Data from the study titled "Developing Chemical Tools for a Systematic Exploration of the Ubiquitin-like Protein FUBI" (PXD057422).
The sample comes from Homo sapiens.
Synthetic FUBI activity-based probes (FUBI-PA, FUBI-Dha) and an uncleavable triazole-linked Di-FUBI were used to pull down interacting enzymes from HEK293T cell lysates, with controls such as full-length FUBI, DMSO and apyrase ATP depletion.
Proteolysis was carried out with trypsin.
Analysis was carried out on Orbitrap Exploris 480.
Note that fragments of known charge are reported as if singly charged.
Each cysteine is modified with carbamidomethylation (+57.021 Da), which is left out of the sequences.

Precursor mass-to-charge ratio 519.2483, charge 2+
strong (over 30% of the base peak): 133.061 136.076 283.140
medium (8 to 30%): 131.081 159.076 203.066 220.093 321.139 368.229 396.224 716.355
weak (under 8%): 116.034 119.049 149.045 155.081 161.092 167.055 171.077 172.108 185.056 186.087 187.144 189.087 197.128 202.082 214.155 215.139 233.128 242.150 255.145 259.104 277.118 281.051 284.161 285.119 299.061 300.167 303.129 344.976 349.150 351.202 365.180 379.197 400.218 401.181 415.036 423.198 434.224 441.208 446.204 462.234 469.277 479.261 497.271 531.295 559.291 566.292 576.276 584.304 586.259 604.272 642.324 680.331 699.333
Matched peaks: 133.06 is y1, 220.09 is y2, 321.14 is y3, 434.22 is y4, 716.36 is y7, 159.08 is b2, 604.27 is b6, 116.03 is y1-NH3, 202.08 is y2-H2O, 203.07 is y2-NH3, 303.13 is y3-H2O, 401.18 is b4-H2O, 586.26 is b6-H2O, 131.08 is a2, 576.28 is a6, 155.08 is internal PG, 161.09 is internal TS-CO, 171.08 is internal TS-H2O, 186.09 is internal GQ, 187.14 is internal IT-CO, 189.09 is internal TS, 197.13 is internal IT-H2O, 214.16 is internal QI-CO, 215.14 is internal IT, 242.15 is internal QI, 283.14 is internal PGQ, 396.22 is internal PGQI, 400.22 is internal GQIT, 446.20 is internal YPGQ, 497.27 is internal PGQIT, 584.30 is internal PGQITS, 136.08 is immonium Y
Top candidate: SAYPGQITSN
Confidence: confident, 99%
Monoisotopic mass: 1036.4825 Da; Precursor error: -0.5 ppm; Bond coverage: 6 of 9; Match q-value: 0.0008; From protein: Serine protease 1 (PRSS1, P00760); Taxon: Bos taurus; Measured neutral mass: 1036.482 Da; Order taken from the database: S1-A2, P4-Q6